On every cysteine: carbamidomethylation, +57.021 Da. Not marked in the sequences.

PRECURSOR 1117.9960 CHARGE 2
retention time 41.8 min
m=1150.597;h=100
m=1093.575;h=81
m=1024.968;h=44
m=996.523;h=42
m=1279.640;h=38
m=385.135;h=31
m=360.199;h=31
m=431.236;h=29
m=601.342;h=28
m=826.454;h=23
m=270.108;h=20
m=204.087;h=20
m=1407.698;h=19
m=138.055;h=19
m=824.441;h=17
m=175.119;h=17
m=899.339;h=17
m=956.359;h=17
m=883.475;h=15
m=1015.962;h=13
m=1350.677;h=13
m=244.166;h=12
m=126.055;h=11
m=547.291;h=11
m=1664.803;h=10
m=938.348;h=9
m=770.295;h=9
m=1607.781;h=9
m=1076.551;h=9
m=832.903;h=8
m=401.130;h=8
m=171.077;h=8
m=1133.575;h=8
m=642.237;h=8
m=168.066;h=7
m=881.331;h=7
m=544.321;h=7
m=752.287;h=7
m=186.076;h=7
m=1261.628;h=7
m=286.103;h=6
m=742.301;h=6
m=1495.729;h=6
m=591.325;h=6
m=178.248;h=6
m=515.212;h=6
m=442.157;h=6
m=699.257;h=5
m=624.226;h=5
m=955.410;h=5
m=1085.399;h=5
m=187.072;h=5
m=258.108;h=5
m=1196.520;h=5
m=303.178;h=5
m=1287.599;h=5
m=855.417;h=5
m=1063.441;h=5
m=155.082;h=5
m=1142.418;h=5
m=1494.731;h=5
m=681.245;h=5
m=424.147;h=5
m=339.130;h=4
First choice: GEPGDDGP(+15.99)SGAEGPP(+15.99)GPQGLAGQR
Confidence: 75%
Alternative assignments: GEP(+15.99)GDDGPSGAEGPP(+15.99)GPQGLAGQR (confidence 15%)
These differ only in where the modification sits.
Protein match: Collagen alpha-1(II) chain (COL2A1, P02458); Position in protein: 957-980; Protein's organism: Homo sapiens
Peak identities for the first candidate: y1 (175.119) | y2 (303.178) | y3 (360.199) | y4 (431.236) | y5 (544.321) | y6 (601.342) | y8 (826.454) | y9 (883.475) | y10 (996.523) | y11 (1093.575) | y12 (1150.597) | y13 (1279.640) | y14 (1350.677) | y15 (1407.698) | y16 (1494.731) | y17 (1607.781) | y18 (1664.803) | y18^2+ (832.903) | y22^2+ (1024.968) | b2 (187.072) | b11 (956.359) | b12 (1085.399) | b13 (1142.418) | y11-NH3 (1076.551) | y12-NH3 (1133.575) | y13-H2O (1261.628) | y22-H2O^2+ (1015.962) | b11-H2O (938.348) | PG internal (155.082) | GP(+15.99) internal (171.077) | GP(+15.99)S internal (258.108) | PGD internal (270.108) | DGP(+15.99) internal (286.103) | PGDD internal (385.135) | DDGP(+15.99) internal (401.130) | PGDDG internal (442.157) | P(+15.99)SGAEG internal (515.212) | y16 13C (1495.729)

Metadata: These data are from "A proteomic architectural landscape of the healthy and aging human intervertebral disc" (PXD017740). Sample: Homo sapiens. The sample: material: intervertebral disc; extract: 4M guanidine hydrochloride extract, tryptic peptides; fraction: high pH reversed-phase fraction 2. Digested with trypsin. The peptide ions were fragmented by HCD; the mass spectrometer was Orbitrap Fusion Lumos.